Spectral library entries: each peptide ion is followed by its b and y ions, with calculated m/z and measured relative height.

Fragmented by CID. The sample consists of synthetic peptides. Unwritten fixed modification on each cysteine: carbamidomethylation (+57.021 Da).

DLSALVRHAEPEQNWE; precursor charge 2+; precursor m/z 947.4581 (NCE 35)
1092.580 Th / 100 (b10)
802.337 Th / 52 (y6)
873.932 Th / 41 (b15 2+)
780.892 Th / 29 (b14 2+)
963.537 Th / 22 (b9)
755.441 Th / 13 (b7)
889.945 Th / 12 (y15 2+)
1295.576 Th / 11 (y10)
892.500 Th / 10 (b8)
1139.475 Th / 9 (y9)
1318.675 Th / 9 (b12)
931.379 Th / 6 (y7)
723.870 Th / 6 (b13 2+)
833.403 Th / 6 (y14 2+)
1394.645 Th / 5 (y11)
1446.734 Th / 5 (b13)
754.368 Th / 3 (y12 2+)
576.241 Th / 2 (y4)
789.887 Th / 2 (y13 2+)
659.841 Th / 2 (b12 2+)
500.271 Th / 2 (b5)
1002.416 Th / 2 (y8)
1189.632 Th / 1 (b11)
1507.729 Th / 1 (y12)
1560.776 Th / 1 (b14)
697.826 Th / 1 (y11 2+)
599.340 Th / 1 (b6)
482.272 Th / 1 (b9 2+)
648.292 Th / 1 (y10 2+)
595.320 Th / 1 (b11 2+)
448.183 Th / 1 (y3)
705.284 Th / 1 (y5)
387.187 Th / 1 (b4)
334.140 Th / 1 (y2)
546.793 Th / 1 (b10 2+)
1665.798 Th / 1 (y14)
1578.766 Th / 1 (y13)
316.150 Th / 1 (b3)
570.241 Th / 1 (y9 2+)
1746.856 Th / 1 (b15)

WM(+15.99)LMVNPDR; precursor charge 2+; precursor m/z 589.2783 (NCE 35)
844.435 Th / 100 (y7)
501.242 Th / 32 (y4)
334.122 Th / 32 (b2)
731.350 Th / 32 (y6)
600.310 Th / 25 (y5)
387.199 Th / 21 (y3)
447.206 Th / 18 (b3)
677.315 Th / 15 (b5)
791.358 Th / 10 (b6)
578.247 Th / 10 (b4)
991.470 Th / 4 (y8)
1003.438 Th / 3 (b8)
496.239 Th / 3 (y8 2+)
175.119 Th / 3 (y1)
290.146 Th / 2 (y2)
366.179 Th / 1 (y6 2+)
888.411 Th / 1 (b7)
422.721 Th / 1 (y7 2+)
251.124 Th / 1 (y4 2+)

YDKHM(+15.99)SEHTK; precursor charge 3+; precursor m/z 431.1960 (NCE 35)
564.759 Th / 100 (y9 2+)
507.245 Th / 61 (y8 2+)
573.238 Th / 39 (b9 2+)
522.714 Th / 30 (b8 2+)
374.668 Th / 28 (y6 2+)
407.193 Th / 26 (b3)
346.147 Th / 17 (b5 2+)
279.098 Th / 17 (b2)
248.160 Th / 16 (y2)
385.219 Th / 16 (y3)
514.262 Th / 16 (y4)
601.294 Th / 10 (y5)
443.198 Th / 8 (y7 2+)
272.629 Th / 8 (b4 2+)
544.251 Th / 7 (b4)
147.113 Th / 6 (y1)
454.184 Th / 5 (b7 2+)
885.388 Th / 5 (y7)
301.151 Th / 2 (y5 2+)
907.361 Th / 1 (b7)

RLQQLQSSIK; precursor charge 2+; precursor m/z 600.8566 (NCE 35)
1054.600 Th / 100 (b9)
941.516 Th / 67 (b8)
767.452 Th / 53 (b6)
526.310 Th / 32 (b4)
639.394 Th / 32 (b5)
434.261 Th / 25 (y4)
854.484 Th / 22 (b7)
384.230 Th / 20 (b6 2+)
398.251 Th / 15 (b3)
427.746 Th / 12 (b7 2+)
260.197 Th / 11 (y2)
347.229 Th / 10 (y3)
320.200 Th / 9 (b5 2+)
562.320 Th / 9 (y5)
675.404 Th / 8 (y6)
1044.605 Th / 7 (y9)
270.192 Th / 5 (b2)
803.462 Th / 5 (y7)
471.262 Th / 4 (b8 2+)
931.521 Th / 3 (y8)
466.264 Th / 1 (y8 2+)
402.235 Th / 1 (y7 2+)
522.806 Th / 1 (y9 2+)

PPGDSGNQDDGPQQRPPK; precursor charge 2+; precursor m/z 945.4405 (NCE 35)
907.511 Th / 100 (y8)
983.370 Th / 68 (b10)
762.363 Th / 24 (y14 2+)
868.343 Th / 23 (b9)
1022.538 Th / 22 (y9)
367.161 Th / 11 (b4)
896.914 Th / 11 (y17 2+)
1523.720 Th / 9 (y14)
848.388 Th / 8 (y16 2+)
775.335 Th / 7 (b15 2+)
850.489 Th / 5 (y7)
341.218 Th / 4 (y3)
753.316 Th / 4 (b8)
753.437 Th / 4 (y6)
625.258 Th / 4 (b7)
625.378 Th / 4 (y5)
1549.663 Th / 3 (b15)
497.319 Th / 3 (y4)
1265.503 Th / 2 (b13)
1265.623 Th / 2 (y11)
1137.444 Th / 2 (b12)
1137.565 Th / 2 (y10)
1436.688 Th / 1 (y13)
454.193 Th / 1 (b5)
1040.392 Th / 1 (b11)
1393.562 Th / 1 (b14)
511.215 Th / 1 (b6)
819.877 Th / 1 (y15 2+)
1379.666 Th / 1 (y12)
569.286 Th / 1 (y10 2+)
690.337 Th / 1 (y12 2+)
633.315 Th / 1 (y11 2+)
718.847 Th / 1 (y13 2+)
1638.747 Th / 1 (y15)
1695.768 Th / 1 (y16)
1792.821 Th / 1 (y17)

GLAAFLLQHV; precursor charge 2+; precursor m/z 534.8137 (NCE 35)
476.274 Th / 100 (b9 2+)
496.288 Th / 63 (y4)
756.440 Th / 48 (y6)
573.340 Th / 47 (b6)
609.372 Th / 40 (y5)
686.424 Th / 31 (b7)
460.255 Th / 28 (b5)
383.204 Th / 23 (y3)
827.477 Th / 20 (y7)
898.515 Th / 18 (y8)
313.187 Th / 18 (b4)
242.150 Th / 17 (b3)
449.761 Th / 16 (y8 2+)
814.482 Th / 10 (b8)
255.145 Th / 10 (y2)
171.113 Th / 7 (b2)
951.541 Th / 7 (b9)
506.303 Th / 4 (y9 2+)
378.724 Th / 2 (y6 2+)
414.242 Th / 2 (y7 2+)
305.190 Th / 1 (y5 2+)